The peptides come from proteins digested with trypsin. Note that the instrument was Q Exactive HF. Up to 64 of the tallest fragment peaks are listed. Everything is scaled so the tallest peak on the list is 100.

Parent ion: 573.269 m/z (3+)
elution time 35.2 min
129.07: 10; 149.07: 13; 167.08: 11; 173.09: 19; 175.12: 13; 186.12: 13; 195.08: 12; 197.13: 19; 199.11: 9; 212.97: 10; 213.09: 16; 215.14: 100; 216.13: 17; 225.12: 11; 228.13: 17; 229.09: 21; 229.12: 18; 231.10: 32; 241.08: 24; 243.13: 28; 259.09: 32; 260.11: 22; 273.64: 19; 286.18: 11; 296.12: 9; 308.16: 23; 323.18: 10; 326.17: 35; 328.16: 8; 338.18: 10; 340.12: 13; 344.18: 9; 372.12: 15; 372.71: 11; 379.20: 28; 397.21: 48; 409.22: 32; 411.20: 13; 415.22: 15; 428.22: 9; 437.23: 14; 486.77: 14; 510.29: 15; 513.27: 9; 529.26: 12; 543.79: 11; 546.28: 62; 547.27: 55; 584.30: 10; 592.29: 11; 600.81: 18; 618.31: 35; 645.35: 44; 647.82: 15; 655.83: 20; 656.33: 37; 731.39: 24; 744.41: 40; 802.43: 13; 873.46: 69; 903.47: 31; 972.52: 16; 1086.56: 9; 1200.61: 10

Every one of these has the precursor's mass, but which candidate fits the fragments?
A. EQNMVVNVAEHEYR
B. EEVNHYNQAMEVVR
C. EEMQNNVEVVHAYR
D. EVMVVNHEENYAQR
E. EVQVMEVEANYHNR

C
Matches among the b and y ions: 2 for A, 2 for B, 18 for C, 3 for D and 2 for E.

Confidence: 0.99
Labelled peaks:
- 175.12: y1
- 229.09: int NN
- 229.12: int VE
- 231.10: a2
- 241.08: b2-H2O
- 259.09: b2
- 260.11: int MQ
- 273.64: y4++
- 323.18: y5++
- 328.16: int NNV
- 338.18: y2
- 372.12: b3-H2O
- 372.71: y6++
- 409.22: y3
- 428.22: y7-H2O++
- 437.23: y7++
- 486.77: y8++
- 543.79: y9++
- 546.28: y4
- 592.29: y10-NH3++
- 600.81: y10++
- 645.35: y5
- 655.83: y11-H2O++
- 656.33: y11-NH3++
- 744.41: y6
- 873.46: y7
- 972.52: y8
- 1086.56: y9
- 1200.61: y10